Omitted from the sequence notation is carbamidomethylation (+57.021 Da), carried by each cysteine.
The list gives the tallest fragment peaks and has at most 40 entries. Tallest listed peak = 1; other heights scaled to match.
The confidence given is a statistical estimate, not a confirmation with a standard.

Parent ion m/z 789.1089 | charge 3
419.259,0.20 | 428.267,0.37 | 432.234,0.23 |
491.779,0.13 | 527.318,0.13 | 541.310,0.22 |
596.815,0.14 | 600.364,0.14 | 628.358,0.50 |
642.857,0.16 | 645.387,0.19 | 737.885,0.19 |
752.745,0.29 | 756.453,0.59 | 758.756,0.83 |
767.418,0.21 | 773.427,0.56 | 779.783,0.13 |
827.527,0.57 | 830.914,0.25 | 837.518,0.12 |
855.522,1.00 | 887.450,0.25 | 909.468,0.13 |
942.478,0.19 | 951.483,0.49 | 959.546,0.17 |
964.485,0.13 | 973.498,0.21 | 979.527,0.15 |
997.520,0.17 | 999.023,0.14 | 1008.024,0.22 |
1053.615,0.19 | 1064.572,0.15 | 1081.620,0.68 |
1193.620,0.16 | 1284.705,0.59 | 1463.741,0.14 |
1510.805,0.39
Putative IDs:
1. RFQPVKVPEPT[+27.9949]VDETIQILK 0.35
Matched peaks:
| m/z | ion |
|---|---|
| 419.259 | b7-18^2 |
| 428.267 | b7^2 |
| 432.234 | b3 |
| 541.310 | b9^2 |
| 600.364 | a5 |
| 628.358 | b5 |
| 642.857 | y11^2 |
| 756.453 | b6 |
| 827.527 | a7 |
| 837.518 | b7-18 |
| 855.522 | b7 |
| 959.546 | y8 |
| 1081.620 | b9 |
| 1284.705 | y11 |
| 1510.805 | y13 |

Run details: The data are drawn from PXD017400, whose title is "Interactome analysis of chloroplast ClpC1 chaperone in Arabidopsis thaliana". Species sampled: Arabidopsis thaliana. Sample details: material: rosette leaf, StrepTactin affinity eluate. Protease used: trypsin. The instrument used was Q Exactive.